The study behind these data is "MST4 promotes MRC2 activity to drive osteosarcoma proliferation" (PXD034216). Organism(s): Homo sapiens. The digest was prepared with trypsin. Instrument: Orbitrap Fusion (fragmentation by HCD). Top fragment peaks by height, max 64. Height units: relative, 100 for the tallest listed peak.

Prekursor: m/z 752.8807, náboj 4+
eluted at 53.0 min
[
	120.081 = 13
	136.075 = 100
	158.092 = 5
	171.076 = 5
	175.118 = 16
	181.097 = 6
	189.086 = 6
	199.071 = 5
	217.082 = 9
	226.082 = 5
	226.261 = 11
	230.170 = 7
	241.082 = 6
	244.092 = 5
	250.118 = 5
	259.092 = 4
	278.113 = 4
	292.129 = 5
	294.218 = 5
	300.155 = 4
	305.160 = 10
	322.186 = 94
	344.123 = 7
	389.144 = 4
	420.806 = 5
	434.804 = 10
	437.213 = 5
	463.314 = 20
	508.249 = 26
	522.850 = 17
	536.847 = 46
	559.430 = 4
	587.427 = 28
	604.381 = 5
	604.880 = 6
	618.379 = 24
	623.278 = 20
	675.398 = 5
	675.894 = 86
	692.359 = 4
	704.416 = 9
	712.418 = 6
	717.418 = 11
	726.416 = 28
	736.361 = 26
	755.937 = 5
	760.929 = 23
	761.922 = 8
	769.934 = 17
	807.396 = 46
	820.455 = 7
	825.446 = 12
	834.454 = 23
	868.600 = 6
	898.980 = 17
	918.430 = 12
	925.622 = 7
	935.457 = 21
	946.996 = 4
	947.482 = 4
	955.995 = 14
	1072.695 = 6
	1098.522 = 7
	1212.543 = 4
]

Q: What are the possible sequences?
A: {"(tmt)-K(tmt)PALGFYDTSEENYQALDADFR": "99%"}

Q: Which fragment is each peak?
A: 175.118 y1 | 322.186 y2 | 437.213 y3 | 508.249 y4 | 623.278 y5 | 736.361 y6 | 807.396 y7 | 935.457 y8 | 1098.522 y9 | 587.427 b1 | 294.218 b1 2+ | 868.600 b4 | 434.804 b4 2+ | 925.622 b5 | 463.314 b5 2+ | 1072.695 b6 | 536.847 b6 2+ | 618.379 b7 2+ | 675.894 b8 2+ | 726.416 b9 2+ | 769.934 b10 2+ | 834.454 b11 2+ | 898.980 b12 2+ | 955.995 b13 2+ | 158.092 y1-NH3 | 305.160 y2-NH3 | 918.430 y8-NH3 | 717.418 b9-H2O 2+ | 760.929 b10-H2O 2+ | 825.446 b11-H2O 2+ | 946.996 b13-H2O 2+ | 947.482 b13-NH3 2+ | 559.430 a1 | 171.076 int TS-H2O | 189.086 int TS | 199.071 int DT-H2O | 217.082 int DT | 226.082 int EN-H2O | 241.082 int EE-H2O | 244.092 int EN | 250.118 int NY-CO | 259.092 int EE | 278.113 int NY | 292.129 int YQ | 300.155 int ALD | 120.081 imm F | 136.075 imm Y | 230.170 intact tag

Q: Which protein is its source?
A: Cell division cycle 5-like protein (CDC5L, Q99459), residues 219 to 240.

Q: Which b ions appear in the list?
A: b1, b4, b5, b6, b7, b8, b9, b10, b11, b12 and b13.

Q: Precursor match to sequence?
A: Calculated m/z: 752.8815; error: -1.1 ppm.

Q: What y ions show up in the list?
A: y1, y2, y3, y4, y5, y6, y7, y8 and y9.